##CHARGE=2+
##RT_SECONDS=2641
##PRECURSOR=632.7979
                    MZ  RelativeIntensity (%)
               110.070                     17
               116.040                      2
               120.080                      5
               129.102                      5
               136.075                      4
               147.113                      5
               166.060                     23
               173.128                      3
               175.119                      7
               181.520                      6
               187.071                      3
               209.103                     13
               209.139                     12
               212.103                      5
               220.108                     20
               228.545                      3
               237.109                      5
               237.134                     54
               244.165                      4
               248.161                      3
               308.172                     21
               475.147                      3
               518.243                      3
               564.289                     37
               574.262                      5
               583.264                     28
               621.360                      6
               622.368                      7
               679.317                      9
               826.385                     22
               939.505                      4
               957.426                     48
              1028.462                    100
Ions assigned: 175.119 [y1+], 564.289 [y5+], 679.317 [y6+], 826.385 [y7+], 957.426 [y8+], 1028.462 [y9+], 583.264 [y10++], 237.134 [b2+], 308.172 [b3+], 574.262 [y10-H2O++], 209.139 [a2+], 209.103 [int(HA)], 110.070 [imm H], 120.080 [imm F]
Ranking:
* VHAMFDGFQGR [99%]
Modified residues: none
Chemical formula: C56H81N17O15S
Calculated mass: 1263.5819 Da
Precursor mass error: -0.5 ppm
Backbone bonds with an ion: 7 of 10
Source protein: protein-serine/threonine phosphatase (PP2CHN, S8F9U5)
Species: Toxoplasma gondii
Observed mass: 1263.581 Da
Stretches of unproven order: G7-G10

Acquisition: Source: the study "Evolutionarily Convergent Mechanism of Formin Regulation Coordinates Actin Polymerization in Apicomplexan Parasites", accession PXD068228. organism=Toxoplasma gondii ME49. The digest was prepared with trypsin. Recorded on Orbitrap Eclipse.